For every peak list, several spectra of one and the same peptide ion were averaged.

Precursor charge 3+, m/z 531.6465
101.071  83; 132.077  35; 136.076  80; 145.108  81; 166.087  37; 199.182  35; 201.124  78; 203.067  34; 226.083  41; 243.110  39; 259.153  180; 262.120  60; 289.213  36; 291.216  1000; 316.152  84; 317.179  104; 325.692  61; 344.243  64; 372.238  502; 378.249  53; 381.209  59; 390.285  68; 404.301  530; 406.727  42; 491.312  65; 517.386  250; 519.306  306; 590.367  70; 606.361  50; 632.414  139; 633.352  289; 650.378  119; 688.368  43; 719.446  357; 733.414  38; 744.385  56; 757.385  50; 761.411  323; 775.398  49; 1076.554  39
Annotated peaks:
- Imm-Q, 101.071
- intact tag, 145.108
- int LS, 201.124
- int SD, 203.067
- int NQ, 243.110
- b1, 259.153
- int FN, 262.120
- y1, 291.216
- int LSD, 316.152
- a2, 344.243
- b2, 372.238
- y2, 404.301
- a3, 491.312
- y3, 517.386
- b3, 519.306
- y4, 632.414
- b4, 633.352
- y5, 719.446
- a5, 733.414
- b5-NH3, 744.385
- b5, 761.411
- b8, 1076.554
Best hit: [iTRAQ4plex]-NIFNQLSDLIK[iTRAQ4plex]
How sure: firm, 99%
Calculated monoisotopic mass: 1591.9177 Da; Explained intensity: 82%; Bond coverage: 10 of 10; Species: Plasmodium falciparum

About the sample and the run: The sample comes from Plasmodium falciparum. How were the ions fragmented? By HCD.